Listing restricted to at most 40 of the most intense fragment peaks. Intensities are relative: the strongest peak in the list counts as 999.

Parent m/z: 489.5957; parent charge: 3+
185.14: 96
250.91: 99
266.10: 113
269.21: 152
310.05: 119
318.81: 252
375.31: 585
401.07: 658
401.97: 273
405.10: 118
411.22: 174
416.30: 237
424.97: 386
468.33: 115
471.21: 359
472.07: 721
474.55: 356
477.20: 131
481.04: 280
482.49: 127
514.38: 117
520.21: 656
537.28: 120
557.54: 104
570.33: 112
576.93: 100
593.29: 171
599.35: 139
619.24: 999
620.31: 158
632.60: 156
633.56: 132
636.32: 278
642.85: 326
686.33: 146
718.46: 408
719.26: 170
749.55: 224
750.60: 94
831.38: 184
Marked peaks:
b5++: 269.21
b6++: 318.81
b7++: 375.31
y3: 405.10
b8++: 424.97
b9++: 474.55
y4: 520.21
b5: 537.28
y5: 619.24
y5 13C: 620.31
b6: 636.32
y6: 718.46
y6 13C: 719.26
b7: 749.55
b7 13C: 750.60
y7: 831.38
Top candidate: RSHGVVLVVDDDR
Confidence: high
Mods: none
Molecular formula: C61H103N21O21
Calculated mass: 1465.7637 Da
Precursor mass error: +1.0 ppm
Bond coverage: 6 of 12

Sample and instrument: The origin of the sample is Cutibacterium granulosum DSM 20700. Enzyme used for proteolysis: trypsin. Mass spectrometer Orbitrap Fusion Lumos, fragmentation CID. Expect fragment mass errors of up to 0.5 m/z.